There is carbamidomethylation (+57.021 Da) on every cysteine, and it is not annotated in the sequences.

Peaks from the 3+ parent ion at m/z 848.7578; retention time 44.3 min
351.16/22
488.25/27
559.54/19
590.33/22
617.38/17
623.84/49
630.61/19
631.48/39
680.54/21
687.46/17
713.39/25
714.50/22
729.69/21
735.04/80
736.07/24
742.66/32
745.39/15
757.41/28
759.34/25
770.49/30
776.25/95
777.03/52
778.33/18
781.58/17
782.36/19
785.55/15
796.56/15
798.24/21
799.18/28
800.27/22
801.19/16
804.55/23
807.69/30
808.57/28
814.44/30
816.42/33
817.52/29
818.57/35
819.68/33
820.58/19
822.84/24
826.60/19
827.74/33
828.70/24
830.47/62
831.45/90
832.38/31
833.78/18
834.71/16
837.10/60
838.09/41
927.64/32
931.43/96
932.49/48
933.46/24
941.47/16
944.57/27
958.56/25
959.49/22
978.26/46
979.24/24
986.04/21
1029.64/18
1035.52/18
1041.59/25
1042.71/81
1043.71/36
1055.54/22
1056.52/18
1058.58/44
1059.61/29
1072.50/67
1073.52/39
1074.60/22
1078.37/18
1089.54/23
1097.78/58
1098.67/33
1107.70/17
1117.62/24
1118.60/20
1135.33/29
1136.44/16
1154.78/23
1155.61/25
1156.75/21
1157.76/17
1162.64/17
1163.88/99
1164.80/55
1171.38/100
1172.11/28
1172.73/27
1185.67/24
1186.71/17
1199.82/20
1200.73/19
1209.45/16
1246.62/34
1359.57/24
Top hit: SMGGKEDLIWELLNQAQE(+14.02)HFGK
Confidence: 80%
Neutral mass: 2543.252 Da
Fragment matches:
b20^2 1171.38
y20^2 1163.88
b9 931.43
y20^3 776.25
y17^2 1042.71
y9 1072.50
y7 830.47
b19^2 1097.78
b11^2 623.84
b9+i 932.49
y16^2 978.26
y5 631.48
y9+i 1073.52
b8 818.57
b11 1246.62
y13^2 807.69
y19^2 1135.33
y4 488.25
y8 958.56
y6 759.34
b12 1359.57
b10 1117.62
y10 1185.67
y3 351.16
y9-17 1055.54
b6 590.33
b12^2 680.54
b10+i 1118.60
b21^2 1199.82
b10^2 559.54
y9-17+i 1056.52
y10+i 1186.71
y8-17 941.47

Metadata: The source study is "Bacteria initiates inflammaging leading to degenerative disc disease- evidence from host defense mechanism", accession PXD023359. This sample is of Homo sapiens origin. Experimental condition: clinical group: herniated disc. Digested with trypsin. Fragmentation was carried out by CID, with LTQ Orbitrap Velos as the instrument. Fragment tolerance: 0.5 m/z.